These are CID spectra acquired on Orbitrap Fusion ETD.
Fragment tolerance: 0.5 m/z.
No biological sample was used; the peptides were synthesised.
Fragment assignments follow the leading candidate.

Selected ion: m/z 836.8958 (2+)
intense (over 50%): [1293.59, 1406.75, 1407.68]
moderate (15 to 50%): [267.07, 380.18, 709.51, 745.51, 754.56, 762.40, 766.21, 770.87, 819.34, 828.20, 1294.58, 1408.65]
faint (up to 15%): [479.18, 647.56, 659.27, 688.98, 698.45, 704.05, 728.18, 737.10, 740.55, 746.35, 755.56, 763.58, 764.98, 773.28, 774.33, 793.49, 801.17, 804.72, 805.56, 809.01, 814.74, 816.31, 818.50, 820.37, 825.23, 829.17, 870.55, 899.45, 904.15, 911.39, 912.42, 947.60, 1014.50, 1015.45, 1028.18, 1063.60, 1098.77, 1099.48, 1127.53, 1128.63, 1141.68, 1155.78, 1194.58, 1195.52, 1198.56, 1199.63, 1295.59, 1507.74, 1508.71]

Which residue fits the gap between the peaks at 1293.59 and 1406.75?
The spacing of 113.16 matches leucine or isoleucine (L/I), whose residue mass is 113.08.

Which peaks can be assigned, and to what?
* 267.07 = y(2) +TM[Oxidation]
* 380.18 = y(3) +I
* 479.18 = y(4) +V
* 762.40 = y(6) +PW
* 899.45 = y(7) +H
* 1014.50 = y(8) +D
* 1127.53 = y(9) +L
* 1198.56 = y(10) +A
* 659.27 = b(7)
* 774.33 = b(8) +D
* 911.39 = b(9) +H
* 1194.58 = b(11) +PW
* 1293.59 = b(12) +V
* 1406.75 = b(13) +I
* 704.05 = b(13)++
* 1507.74 = b(14) +T
* 754.56 = b(14)++
* 828.20 = precursor-H2O++
* 763.58 = y(6) 13C
* 912.42 = b(9) 13C
* 1015.45 = y(8) 13C
* 1128.63 = y(9) 13C
* 1195.52 = b(11) 13C
* 1199.63 = y(10) 13C
* 1294.58 = b(12) 13C
* 1407.68 = b(13) 13C
* 1508.71 = b(14) 13C

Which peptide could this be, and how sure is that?
1) MSAGQALDHPWVITM[Oxidation] 99%

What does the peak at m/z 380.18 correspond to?
At m/z 380.18: y(3), corresponding to the last 3 residues (ITM), charge 1+.

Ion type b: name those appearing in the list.
b7, b8, b9, b11, b12, b13 and b14.